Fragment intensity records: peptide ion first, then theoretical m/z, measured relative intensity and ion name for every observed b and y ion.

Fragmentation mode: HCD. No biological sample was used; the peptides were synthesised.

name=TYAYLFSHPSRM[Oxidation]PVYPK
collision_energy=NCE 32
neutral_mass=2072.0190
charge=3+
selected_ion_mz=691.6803
#peak_mz	Int. %	ion
147.1128	11	y1
244.1656	81	y2
265.1183	100	b2
336.1554	56	b3
407.2289	25	y3
499.2187	7	b4
545.7893	10	y9^2+
603.3501	7	y5
612.3028	2	b5
614.3188	11	y10^2+
657.8348	16	y11^2+
731.3690	40	y12^2+
750.3855	1	y6
787.9110	33	y13^2+
833.9059	4	b14^2+
869.4427	44	y14^2+
904.9612	82	y15^2+
915.4376	2	b15^2+
986.4929	6	y16^2+
1090.5714	21	y9
1227.6302	4	y10
1314.6624	1	y11
1567.7362	1	b13

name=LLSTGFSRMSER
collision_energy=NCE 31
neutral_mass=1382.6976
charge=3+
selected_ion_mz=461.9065
#peak_mz	Int. %	ion
175.1190	7	y1
227.1754	5	b2
391.1936	1	y3
485.2322	6	y8^2+
522.2341	2	y4
535.7560	8	y9^2+
579.2720	100	y10^2+
635.8141	24	y11^2+

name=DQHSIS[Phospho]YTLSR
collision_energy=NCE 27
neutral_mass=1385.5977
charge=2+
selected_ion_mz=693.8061
#peak_mz	Int. %	ion
175.1190	29	y1
244.0928	25	b2
381.1517	100	b3
468.1837	55	b4
572.2634	51	y9^2+
581.2678	34	b5
806.3444	42	y6
919.4285	26	y7
1006.4605	59	y8

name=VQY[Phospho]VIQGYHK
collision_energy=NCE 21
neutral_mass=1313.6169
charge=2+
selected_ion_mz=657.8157
#peak_mz	Int. %	ion
147.1128	9	y1
228.1343	50	b2
284.1717	14	y2
447.2350	5	y3
471.1639	32	b3
504.2565	45	y4
544.2523	20	y8^2+
570.2324	26	b4
584.7630	8	b9^2+
608.2816	40	y9^2+
632.3151	28	y5
683.3164	24	b5
745.3992	30	y6
811.3750	21	b6
844.4676	27	y7
868.3964	2	b7
1031.4597	8	b8
1087.4972	100	y8
1168.5187	12	b9

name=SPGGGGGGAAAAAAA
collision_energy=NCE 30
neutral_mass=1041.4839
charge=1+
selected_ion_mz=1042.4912
#peak_mz	Int. %	ion
185.0921	5	b2
299.1350	4	b4
445.2405	2	y6
470.1994	9	b7
527.2208	20	b8
573.2991	2	y8
598.2579	74	b9
630.3206	2	y9
669.2951	95	b10
740.3322	100	b11
801.3849	2	y12
811.3693	93	b12
858.4064	7	y13
882.4064	68	b13
953.4435	36	b14
955.4592	13	y14

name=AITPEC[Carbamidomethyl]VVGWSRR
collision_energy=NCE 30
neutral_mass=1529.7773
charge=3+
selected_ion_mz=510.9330
#peak_mz	Int. %	ion
175.1190	7	y1
185.1284	24	b2
286.1761	6	b3
331.1801	1	y5^2+
380.7143	2	y6^2+
430.2485	2	y7^2+
574.7851	15	y9^2+
623.3115	100	y10^2+
661.3528	2	y5
673.8353	99	y11^2+
730.3774	4	y12^2+
760.4213	2	y6

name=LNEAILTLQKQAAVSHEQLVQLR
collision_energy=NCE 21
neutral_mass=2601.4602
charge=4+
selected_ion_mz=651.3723
#peak_mz	Int. %	ion
228.1343	27	b2
357.1768	10	b3
428.2140	10	b4
541.2980	8	b5
616.6865	8	y16^3+
640.3595	15	y11^2+
650.3691	18	y17^3+
662.3852	8	b12^2+
675.8781	10	y12^2+
688.0638	70	y18^3+
725.7585	52	y19^3+
739.9073	8	y13^2+
749.4375	50	y20^3+
792.4517	100	y21^3+
830.4660	48	y22^3+

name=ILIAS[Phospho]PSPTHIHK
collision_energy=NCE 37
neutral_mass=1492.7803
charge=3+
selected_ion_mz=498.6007
#peak_mz	Int. %	ion
147.1128	100	y1
227.1754	87	b2
284.1717	64	y2
366.7112	25	y6^2+
397.2558	14	y3
410.2272	9	y7^2+
458.7536	17	y8^2+
534.3147	20	y4
635.3624	20	y5
732.4152	81	y6
762.3798	10	b7
819.4471	35	y7
916.4999	36	y8